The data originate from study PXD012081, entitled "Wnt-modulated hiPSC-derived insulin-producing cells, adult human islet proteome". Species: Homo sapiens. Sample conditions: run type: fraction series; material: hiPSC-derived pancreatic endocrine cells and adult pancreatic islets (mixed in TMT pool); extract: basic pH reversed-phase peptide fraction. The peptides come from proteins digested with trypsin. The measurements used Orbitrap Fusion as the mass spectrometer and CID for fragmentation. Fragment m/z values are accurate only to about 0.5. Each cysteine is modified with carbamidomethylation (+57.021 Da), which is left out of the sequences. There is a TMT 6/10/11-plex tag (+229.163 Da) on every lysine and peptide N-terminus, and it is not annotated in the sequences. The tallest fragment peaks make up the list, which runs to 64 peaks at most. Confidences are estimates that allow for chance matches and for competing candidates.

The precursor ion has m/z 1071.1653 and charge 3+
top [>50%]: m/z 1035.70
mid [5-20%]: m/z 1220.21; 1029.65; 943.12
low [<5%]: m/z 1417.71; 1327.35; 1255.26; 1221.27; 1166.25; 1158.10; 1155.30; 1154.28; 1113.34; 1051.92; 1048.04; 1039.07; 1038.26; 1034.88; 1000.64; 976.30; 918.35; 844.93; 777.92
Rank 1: no reliable match